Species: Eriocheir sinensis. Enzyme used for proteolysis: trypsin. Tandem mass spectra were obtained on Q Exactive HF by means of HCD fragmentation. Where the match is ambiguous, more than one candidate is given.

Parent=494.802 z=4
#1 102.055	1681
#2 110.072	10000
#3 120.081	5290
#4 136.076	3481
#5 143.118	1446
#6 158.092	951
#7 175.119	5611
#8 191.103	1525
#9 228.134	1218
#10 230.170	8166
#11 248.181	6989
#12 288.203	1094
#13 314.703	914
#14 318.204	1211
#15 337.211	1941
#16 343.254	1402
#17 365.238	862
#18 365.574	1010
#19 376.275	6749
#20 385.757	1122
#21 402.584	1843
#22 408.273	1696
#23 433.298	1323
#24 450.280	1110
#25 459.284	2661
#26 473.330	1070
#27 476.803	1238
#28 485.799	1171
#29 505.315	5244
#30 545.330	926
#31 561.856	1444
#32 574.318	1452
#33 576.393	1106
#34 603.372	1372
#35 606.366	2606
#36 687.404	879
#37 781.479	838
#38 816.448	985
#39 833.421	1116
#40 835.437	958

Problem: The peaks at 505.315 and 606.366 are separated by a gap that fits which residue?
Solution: Difference 101.051, in line with threonine (T) (residue mass 101.048).

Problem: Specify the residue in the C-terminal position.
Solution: Lysine (K).

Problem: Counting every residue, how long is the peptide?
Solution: The peptide is 11 residues long.

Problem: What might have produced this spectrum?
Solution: (tmt)-VK(tmt)EHGLTFTEK(tmt)
Chance of being right: 90%
Close rivals: none

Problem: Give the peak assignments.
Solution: Imm-E = 102.055, Imm-H = 110.072, Imm-F = 120.081, cleaved tag = 230.170, b4 3+ = 318.204, b5 3+ = 337.211, y1 = 376.275, b3 2+ = 408.273, b4 2+ = 476.803, y2 = 505.315, b6 2+ = 561.856, b7-H2O 2+ = 603.372, y3 = 606.366

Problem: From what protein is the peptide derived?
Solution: Voltage-dependent anion-selective channel (D9IG67), residues 63 to 73.

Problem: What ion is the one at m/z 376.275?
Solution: What appears at m/z 376.275 is y1, namely the last residue (K), charge 1+.